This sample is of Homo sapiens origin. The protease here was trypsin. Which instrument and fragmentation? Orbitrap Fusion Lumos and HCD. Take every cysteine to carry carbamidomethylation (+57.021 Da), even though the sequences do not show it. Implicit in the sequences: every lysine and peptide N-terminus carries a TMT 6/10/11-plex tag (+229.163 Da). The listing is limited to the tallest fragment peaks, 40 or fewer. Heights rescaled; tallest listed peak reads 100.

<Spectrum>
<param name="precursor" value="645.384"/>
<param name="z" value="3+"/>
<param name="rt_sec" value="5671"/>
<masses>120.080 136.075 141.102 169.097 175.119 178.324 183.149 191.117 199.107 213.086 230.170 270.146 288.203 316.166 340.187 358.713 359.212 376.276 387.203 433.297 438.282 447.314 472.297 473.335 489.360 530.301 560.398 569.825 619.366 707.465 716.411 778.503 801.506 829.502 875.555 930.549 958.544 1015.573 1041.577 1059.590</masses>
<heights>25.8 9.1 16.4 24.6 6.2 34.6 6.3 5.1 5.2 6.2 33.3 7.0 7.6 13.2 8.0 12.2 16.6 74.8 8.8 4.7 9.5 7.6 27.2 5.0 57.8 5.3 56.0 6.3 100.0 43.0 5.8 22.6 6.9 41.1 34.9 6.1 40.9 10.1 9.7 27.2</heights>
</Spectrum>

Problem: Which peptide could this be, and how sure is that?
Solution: EIFPLETPAFAIK
Certainty: 0.99

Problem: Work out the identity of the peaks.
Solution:
| m/z | ion |
|---|---|
| 376.276 | y1 |
| 489.360 | y2 |
| 560.398 | y3 |
| 707.465 | y4 |
| 778.503 | y5 |
| 875.555 | y6 |
| 438.282 | y6++ |
| 359.212 | b1 |
| 472.297 | b2 |
| 619.366 | b3 |
| 829.502 | b5 |
| 958.544 | b6 |
| 1059.590 | b7 |
| 1041.577 | b7-H2O |
| 801.506 | a5 |
| 930.549 | a6 |
| 141.102 | int(PA-CO) |
| 169.097 | int(PA) |
| 199.107 | int(TP) |
| 270.146 | int(TPA) |
| 316.166 | int(PAF) |
| 340.187 | int(PLE) |
| 387.203 | int(PAFA) |
| 120.080 | imm F |
| 230.170 | tag ion |